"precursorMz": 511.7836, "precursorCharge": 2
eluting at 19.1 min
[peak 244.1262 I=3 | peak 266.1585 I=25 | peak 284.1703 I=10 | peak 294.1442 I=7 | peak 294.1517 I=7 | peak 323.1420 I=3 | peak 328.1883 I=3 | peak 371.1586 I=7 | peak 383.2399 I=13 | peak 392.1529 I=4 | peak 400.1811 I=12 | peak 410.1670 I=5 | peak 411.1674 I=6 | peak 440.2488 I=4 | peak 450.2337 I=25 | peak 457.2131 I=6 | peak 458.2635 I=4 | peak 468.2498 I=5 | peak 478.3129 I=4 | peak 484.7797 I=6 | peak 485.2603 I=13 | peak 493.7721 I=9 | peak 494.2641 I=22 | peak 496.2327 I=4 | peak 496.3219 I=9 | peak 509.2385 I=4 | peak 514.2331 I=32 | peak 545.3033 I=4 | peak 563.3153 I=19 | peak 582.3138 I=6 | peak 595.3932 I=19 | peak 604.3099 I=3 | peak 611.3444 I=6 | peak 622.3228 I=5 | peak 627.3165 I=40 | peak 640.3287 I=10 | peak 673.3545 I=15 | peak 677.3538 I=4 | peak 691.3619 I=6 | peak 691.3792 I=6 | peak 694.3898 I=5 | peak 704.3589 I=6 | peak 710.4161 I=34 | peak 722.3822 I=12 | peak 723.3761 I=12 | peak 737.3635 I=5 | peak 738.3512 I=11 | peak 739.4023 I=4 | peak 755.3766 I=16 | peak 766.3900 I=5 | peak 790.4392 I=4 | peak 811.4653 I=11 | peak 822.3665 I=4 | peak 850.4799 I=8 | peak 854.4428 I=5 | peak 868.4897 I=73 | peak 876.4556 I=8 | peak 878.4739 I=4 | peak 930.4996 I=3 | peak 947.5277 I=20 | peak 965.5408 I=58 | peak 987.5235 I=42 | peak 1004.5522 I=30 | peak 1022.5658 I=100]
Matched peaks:
| m/z | ion |
|---|---|
| 1022.5658 | precursor |
| 868.4897 | y8 |
| 965.5408 | y9 |
| 710.4161 | y6 |
| 266.1585 | y2-H2O |
| 947.5277 | y9-H2O |
| 595.3932 | y5 |
| 383.2399 | y3 |
| 811.4653 | y7 |
| 284.1703 | y2 |
| 640.3287 | b7 |
| 496.3219 | y4 |
| 850.4799 | y8-H2O |
| 876.4556 | b9 |
| 622.3228 | b7-H2O |
| 410.1670 | b5-H2O |
| 478.3129 | y4-H2O |
| 509.2385 | b6-H2O |
| 739.4023 | b8 |
| 328.1883 | internal-DVL |
ID: GPGTDVLVHK (confidence 99%)
Modifications: none
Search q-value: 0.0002
Precursor neutral mass: 1021.553 Da
Specificity: one end was not made by the enzyme
Residues whose order the peaks leave open: none

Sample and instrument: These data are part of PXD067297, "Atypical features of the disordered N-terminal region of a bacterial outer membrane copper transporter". Organism of origin: Caulobacter vibrioides NA1000. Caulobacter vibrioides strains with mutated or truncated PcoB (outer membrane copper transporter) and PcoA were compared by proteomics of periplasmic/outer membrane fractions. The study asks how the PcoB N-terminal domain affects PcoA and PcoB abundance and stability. Sample conditions: strain: NA1000; medium: PYE. Peptides were generated by digestion with trypsin. The instrument was timsTOF Pro.